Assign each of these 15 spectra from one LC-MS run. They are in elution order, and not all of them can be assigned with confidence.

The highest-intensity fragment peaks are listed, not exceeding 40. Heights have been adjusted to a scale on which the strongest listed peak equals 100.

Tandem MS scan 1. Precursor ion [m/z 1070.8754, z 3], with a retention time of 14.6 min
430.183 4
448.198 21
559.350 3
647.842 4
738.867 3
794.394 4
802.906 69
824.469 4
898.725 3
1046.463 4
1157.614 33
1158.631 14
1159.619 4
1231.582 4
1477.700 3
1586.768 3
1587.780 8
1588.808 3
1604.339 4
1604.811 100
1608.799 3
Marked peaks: -
Sequence: none found

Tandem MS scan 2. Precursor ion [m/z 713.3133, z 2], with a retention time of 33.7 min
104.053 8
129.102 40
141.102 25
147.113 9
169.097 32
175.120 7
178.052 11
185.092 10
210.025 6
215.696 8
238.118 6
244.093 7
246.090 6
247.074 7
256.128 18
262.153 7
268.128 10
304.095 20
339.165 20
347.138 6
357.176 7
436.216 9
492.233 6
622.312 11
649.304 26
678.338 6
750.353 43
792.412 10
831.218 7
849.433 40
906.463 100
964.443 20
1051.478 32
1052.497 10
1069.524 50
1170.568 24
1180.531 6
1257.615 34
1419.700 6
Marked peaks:
175.120  y1
262.153  y2
649.304  y5
750.353  y6
849.433  y7
964.443  y8
1051.478  y9
247.074  b2
304.095  b3
244.093  internal DGA
104.053  imm. M
Sequence: MDGASN[+0.9840]VTC[+57.0215]INSR - 90%
Bond coverage: 9 of 12

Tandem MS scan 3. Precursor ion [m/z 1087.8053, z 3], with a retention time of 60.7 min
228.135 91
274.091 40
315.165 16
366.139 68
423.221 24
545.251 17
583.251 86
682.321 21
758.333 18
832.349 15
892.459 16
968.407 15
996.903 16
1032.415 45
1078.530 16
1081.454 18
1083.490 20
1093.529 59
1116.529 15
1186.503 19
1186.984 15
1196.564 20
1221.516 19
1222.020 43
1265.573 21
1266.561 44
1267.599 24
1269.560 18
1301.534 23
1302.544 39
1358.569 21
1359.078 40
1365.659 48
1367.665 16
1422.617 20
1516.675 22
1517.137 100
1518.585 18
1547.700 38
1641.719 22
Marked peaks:
423.221  y3
583.251  y4
682.321  y5
892.459  y7
1093.529  y10
1265.573  y12
1186.984  y23^2
1302.544  y25^2
1359.078  y26^2
228.135  b2
315.165  b3
545.251  b5
1083.490  b10
1196.564  b11
1267.599  b12
1081.454  y21-17^2
Sequence: VQSTELC[+57.0215]AGHLAGGTDSC[+57.0215]QGDSGGPLVC[+57.0215]FEK with an aluminium ion in place of three protons (+23.958 Da) (unlocalised) - 40% / something else - 60%

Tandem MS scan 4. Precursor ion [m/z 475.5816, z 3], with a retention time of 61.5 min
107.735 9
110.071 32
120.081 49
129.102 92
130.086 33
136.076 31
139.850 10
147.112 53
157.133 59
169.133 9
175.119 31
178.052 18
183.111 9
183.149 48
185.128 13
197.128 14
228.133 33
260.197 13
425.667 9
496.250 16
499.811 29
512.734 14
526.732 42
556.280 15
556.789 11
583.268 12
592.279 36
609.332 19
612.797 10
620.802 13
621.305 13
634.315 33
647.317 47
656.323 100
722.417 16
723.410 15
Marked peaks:
147.112  y1
260.197  y2
556.280  y10^2
620.802  y11^2
656.323  y12^2
185.128  b2
129.102  y1-18
130.086  y1-17
647.317  y12-18^2
157.133  a2
621.305  y11^2 M+1
Sequence: IAELSATAQEIIK and a calcium ion in place of two protons (+37.947 Da), position not fixed by the fragments - 40% / something else - 60%

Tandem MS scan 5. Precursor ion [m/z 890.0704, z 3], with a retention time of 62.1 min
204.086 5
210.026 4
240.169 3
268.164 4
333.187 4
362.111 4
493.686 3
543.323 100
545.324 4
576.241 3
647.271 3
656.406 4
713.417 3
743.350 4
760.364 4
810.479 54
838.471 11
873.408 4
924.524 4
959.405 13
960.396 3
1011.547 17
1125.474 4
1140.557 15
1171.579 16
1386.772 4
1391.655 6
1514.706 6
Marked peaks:
333.187  y3
543.323  y5
656.406  y6
713.417  y7
810.479  y8
924.524  y9
1011.547  y10
1171.579  y11
1391.655  y13
576.241  b5
647.271  b6
760.364  b7
743.350  b7-17
268.164  internal PGI
362.111  internal C[+57.0215]SN
Sequence: W[+15.9949]SGQTAIC[+57.0215]DNGAGYC[+57.0215]SNPGIPIGTR - 70% / something else - 30%

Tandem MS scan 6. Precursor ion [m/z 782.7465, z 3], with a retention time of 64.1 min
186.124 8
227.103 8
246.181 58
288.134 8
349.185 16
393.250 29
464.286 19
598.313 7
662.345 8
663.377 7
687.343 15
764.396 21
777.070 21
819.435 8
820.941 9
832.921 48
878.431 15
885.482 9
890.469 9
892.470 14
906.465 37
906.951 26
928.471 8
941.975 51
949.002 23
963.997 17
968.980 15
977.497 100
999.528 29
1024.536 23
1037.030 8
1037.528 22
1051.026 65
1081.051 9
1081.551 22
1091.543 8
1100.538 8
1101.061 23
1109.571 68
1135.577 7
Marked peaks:
246.181  y2
393.250  y3
464.286  y4
1024.536  y10
764.396  y14^2
820.941  y15^2
949.002  y17^2
999.528  y18^2
1081.051  y19^2
1109.571  y20^2
186.124  b2
349.185  b3
819.435  b7
890.469  b8
1037.528  b9
832.921  b15^2
906.465  b16^2
941.975  b17^2
977.497  b18^2
1051.026  b19^2
1135.577  y11-18
1101.061  y20-17^2
968.980  b18-17^2
1091.543  b20-18^2
777.070  parent-17^3
227.103  internal Q[+0.9840]P
1081.551  y19^2 M+1
Sequence: KGYTQQLAFRQ[+0.9840]PSSAFAAFVK - 95%
Bond coverage: 14 of 20

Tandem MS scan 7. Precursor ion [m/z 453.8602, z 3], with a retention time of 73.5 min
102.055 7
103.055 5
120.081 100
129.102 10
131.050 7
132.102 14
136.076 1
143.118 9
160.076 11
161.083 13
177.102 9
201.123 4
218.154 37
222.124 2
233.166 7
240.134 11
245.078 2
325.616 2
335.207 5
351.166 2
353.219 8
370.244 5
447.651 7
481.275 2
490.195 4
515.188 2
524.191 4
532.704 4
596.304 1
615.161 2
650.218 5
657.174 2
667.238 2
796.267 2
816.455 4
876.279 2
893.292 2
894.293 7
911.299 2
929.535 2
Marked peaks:
132.102  y1
667.238  b5
796.267  b6
911.299  b7
240.134  b2-18
353.219  b3-18
481.275  b4-18
893.292  b7-18
102.055  a1
245.078  internal ED
370.244  internal KLQ
120.081  imm. F
Sequence: EKLQDEDLGFL + an iron(III) ion in place of three protons (+52.911 Da) (site open) - 40% / something else - 60%

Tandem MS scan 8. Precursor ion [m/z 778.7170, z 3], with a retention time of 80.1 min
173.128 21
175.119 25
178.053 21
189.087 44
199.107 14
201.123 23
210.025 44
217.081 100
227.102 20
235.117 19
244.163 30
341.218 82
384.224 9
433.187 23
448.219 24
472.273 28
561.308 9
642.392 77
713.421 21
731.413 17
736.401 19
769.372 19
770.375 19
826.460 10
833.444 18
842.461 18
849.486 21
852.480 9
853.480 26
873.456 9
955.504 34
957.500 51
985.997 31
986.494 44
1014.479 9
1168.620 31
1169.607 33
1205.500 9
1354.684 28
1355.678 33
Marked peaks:
244.163  y2
341.218  y3
826.460  y7
955.504  y8
1168.620  y10
1354.684  y11
985.997  y16^2
217.081  b2
189.087  a2
986.494  y16^2 M+1
1355.678  y11 M+1
Sequence: SEFPESW[+3.9949]LWNVEDLKEPPK - 30% / SEFPESWLW[+3.9949]NVEDLKEPPK - 5% / something else - 65%
The doubt is over which residue is modified.

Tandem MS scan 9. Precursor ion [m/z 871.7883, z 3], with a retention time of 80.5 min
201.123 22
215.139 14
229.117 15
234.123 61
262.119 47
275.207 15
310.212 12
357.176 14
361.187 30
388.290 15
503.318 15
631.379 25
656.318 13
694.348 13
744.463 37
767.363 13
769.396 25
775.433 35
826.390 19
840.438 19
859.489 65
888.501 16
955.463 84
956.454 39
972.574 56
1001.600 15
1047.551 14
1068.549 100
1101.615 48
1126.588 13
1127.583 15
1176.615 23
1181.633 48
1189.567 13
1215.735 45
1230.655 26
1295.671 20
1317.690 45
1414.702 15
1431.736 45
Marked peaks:
275.207  y2
388.290  y3
503.318  y4
631.379  y5
744.463  y6
859.489  y7
972.574  y8
1101.615  y9
1230.655  y10
1317.690  y11
1431.736  y12
1047.551  y18^2
1126.588  y20^2
262.119  b2
361.187  b3
656.318  b6
769.396  b7
840.438  b8
955.463  b9
1068.549  b10
1181.633  b11
1295.671  b12
1414.702  y12-17
234.123  a2
201.123  internal N[+0.9840]I-28
229.117  internal N[+0.9840]I
357.176  internal DIQ
Sequence: NFVASHIAN[+0.9840]ILNSEELDIQDLKK picked at isotope +1 - 90%
Bond coverage: 19 of 22

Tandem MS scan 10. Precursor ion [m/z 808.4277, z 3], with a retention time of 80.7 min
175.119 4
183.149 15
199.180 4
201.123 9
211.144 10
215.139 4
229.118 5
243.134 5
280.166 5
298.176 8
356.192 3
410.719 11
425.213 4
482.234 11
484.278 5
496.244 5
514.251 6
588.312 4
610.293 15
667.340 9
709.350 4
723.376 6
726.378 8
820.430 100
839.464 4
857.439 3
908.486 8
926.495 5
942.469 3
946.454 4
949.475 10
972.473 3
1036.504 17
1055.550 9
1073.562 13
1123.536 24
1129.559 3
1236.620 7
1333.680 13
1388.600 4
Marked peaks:
175.119  y1
839.464  y7
926.495  y8
1055.550  y9
908.486  y8-18
Sequence: VILINSPIEANSDESDIIHSVR picked at isotope +2 - 55% / something else - 45%

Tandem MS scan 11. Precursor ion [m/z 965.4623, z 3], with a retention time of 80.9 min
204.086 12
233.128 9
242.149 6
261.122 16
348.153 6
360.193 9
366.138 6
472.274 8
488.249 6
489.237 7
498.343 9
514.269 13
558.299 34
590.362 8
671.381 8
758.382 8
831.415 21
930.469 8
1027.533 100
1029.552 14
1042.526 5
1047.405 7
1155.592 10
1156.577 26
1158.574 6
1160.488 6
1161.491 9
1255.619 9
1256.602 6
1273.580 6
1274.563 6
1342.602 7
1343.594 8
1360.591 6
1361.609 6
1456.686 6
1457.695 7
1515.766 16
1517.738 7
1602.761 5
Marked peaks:
1361.609  y12
1343.594  y12-18
1158.574  y22-17^2
1156.577  b11-18
1515.766  b15-17
758.382  b15-17^2
Sequence: GLTC[+57.0215]EGDKTIVGSITNTNFGIC[+57.0215]HDAGR picked at isotope +1 - 35% / NPEIKIDETGSTPGYEGEGEGDKNISR picked at isotope +2 - 25% / something else - 40%
The fragments do not clearly separate these candidates.

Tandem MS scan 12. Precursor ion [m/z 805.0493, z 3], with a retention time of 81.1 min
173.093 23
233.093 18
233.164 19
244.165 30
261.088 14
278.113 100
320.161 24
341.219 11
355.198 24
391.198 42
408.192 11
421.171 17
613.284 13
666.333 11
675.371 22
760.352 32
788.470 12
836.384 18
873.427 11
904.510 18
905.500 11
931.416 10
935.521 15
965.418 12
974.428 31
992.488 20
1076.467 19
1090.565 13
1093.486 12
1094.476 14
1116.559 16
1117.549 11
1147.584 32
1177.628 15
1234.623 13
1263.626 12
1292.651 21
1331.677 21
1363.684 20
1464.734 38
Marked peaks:
408.192  y3
836.384  y7
965.418  y8
1093.486  y9
931.416  b8
1094.476  b9
1076.467  b9-18
Sequence: VSVLC[+57.0215]QEN[+0.9840]YLIQEGEEITC[+57.0215]K - 45% / VSVLC[+57.0215]Q[+0.9840]ENYLIQEGEEITC[+57.0215]K - 35% / something else - 20%
The doubt is over which residue is modified.

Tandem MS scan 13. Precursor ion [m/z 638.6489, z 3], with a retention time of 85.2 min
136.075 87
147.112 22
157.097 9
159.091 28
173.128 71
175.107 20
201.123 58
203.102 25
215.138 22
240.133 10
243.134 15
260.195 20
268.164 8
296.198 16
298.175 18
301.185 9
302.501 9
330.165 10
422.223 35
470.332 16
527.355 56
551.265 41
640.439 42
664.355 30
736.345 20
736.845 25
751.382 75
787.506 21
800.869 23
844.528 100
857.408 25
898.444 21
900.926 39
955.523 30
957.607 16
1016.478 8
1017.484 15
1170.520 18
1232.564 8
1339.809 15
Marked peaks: -
Sequence: no reliable match

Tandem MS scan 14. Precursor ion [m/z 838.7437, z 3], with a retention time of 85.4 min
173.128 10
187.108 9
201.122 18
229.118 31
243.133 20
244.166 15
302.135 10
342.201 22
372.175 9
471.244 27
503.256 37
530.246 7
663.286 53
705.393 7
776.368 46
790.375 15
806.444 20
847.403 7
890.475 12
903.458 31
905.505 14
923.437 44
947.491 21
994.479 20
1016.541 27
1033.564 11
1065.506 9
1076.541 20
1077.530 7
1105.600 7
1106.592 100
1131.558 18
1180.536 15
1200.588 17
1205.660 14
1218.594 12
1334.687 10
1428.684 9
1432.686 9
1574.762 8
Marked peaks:
503.256  y5
663.286  y6
776.368  y7
923.437  y8
994.479  y9
1065.506  y10
1180.536  y11
229.118  b2
1033.564  b10
1334.687  b13
201.122  a2
302.135  internal DSV
342.201  internal ILD
Sequence: EVGTP[+15.9949]HGIILDSVDAAFIC[+57.0215]PGSSR - 20% / EVGTPH[+15.9949]GIILDSVDAAFIC[+57.0215]PGSSR - 15% / something else - 65%
The doubt is over which residue is modified.

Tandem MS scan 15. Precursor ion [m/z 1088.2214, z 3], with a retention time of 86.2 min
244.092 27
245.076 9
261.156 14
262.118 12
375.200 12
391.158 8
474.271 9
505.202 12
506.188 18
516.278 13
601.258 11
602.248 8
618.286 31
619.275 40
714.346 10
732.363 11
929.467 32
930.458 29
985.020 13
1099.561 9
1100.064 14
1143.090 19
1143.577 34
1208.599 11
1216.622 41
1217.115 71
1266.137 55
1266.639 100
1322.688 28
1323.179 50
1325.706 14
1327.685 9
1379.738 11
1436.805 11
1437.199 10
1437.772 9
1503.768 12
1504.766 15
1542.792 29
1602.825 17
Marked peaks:
261.156  y2
474.271  y4
929.467  y9
1325.706  y13
1099.561  y20^2
1143.090  y21^2
1216.622  y22^2
1266.137  y23^2
1322.688  y24^2
244.092  b2
391.158  b3
506.188  b4
619.275  b5
732.363  b6
601.258  b5-18
602.248  b5-17
714.346  b6-18
1100.064  y20^2 M+1
1217.115  y22^2 M+1
1266.639  y23^2 M+1
1323.179  y24^2 M+1
Sequence: DQFN[+0.9840]LIVFSTEATQWRPSLVPASAENVNK - 70% / DQ[+0.9840]FNLIVFSTEATQWRPSLVPASAENVNK - 10% / DQFNLIVFSTEATQ[+0.9840]WRPSLVPASAENVNK - 5% / something else - 15%
The doubt is over which residue is modified.

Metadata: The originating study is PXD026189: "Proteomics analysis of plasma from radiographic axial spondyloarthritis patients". Species: Homo sapiens. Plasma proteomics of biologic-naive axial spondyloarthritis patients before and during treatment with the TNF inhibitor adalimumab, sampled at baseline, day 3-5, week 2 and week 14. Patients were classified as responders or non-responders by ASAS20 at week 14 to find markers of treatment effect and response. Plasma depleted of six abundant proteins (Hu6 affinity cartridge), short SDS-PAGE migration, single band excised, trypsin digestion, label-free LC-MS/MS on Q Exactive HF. Sample details: material: depleted plasma; time: baseline; treatment: none (pre-treatment); clinical group: axial spondyloarthritis, responder. The digesting enzyme was trypsin. Spectra were acquired on Q Exactive HF.